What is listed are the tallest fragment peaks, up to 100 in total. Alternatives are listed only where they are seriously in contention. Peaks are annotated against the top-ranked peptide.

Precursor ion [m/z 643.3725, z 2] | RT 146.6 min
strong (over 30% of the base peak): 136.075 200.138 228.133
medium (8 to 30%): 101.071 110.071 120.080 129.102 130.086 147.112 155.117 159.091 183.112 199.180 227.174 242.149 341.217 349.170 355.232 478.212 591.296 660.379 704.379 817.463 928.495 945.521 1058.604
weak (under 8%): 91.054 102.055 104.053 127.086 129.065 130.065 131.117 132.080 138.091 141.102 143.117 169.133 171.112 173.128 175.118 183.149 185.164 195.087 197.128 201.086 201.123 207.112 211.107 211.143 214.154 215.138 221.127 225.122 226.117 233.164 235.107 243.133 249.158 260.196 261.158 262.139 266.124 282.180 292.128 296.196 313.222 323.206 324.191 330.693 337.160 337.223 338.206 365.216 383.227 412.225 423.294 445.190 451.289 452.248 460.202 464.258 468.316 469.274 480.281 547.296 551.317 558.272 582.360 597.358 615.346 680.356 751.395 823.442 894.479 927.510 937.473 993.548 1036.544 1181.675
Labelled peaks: 147.112 y1; 262.139 y2; 349.170 y3; 478.212 y4; 591.296 y5; 704.379 y6; 817.463 y7; 945.521 y8; 1058.604 y9; 228.133 b2; 341.217 b3; 469.274 b4; 582.360 b5; 129.102 y1-18; 130.086 y1-17; 460.202 y4-18; 927.510 y8-18; 928.495 y8-17; 464.258 y8-18(2+); 211.107 b2-17; 323.206 b3-18; 324.191 b3-17; 452.248 b4-17; 200.138 a2; 313.222 a3; 199.180 internal LL-28; 214.154 internal LQ-28; 215.138 internal LE-28; 225.122 internal LE-18; 227.174 internal LL; 242.149 internal LQ; 243.133 internal LE; 355.232 internal LLQ; 445.190 internal LESD; 468.316 internal LLQL; 101.071 immonium Q; 102.055 immonium E
Proposed peptide: NLLQLLLESDK - 99%
PTMs: none
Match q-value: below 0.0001
Source protein: GCN1 activator of EIF2AK4 (GCN1, A0A671VTA2)
Residues: 1368-1378
Species: Sparus aurata
Likely also present: GHAAPILYAVWAEAGYLK/3 at m/z 644.01, with 195.087 b2; 260.196 y2; 266.124 b3; 337.160 b4; 480.281 y4; 547.296 b6; 551.317 y5; 660.379 b7; 680.356 y6; 751.395 y7; 823.442 b8; 894.479 b9; 937.473 y8; 993.548 b10; 1036.544 y9

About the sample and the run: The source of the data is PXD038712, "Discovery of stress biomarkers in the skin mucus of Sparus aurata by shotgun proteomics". The analysed material came from Sparus aurata. Sample conditions: material: skin mucus; treatment: hypoxia. Proteolysis: trypsin. These spectra were measured on Q Exactive.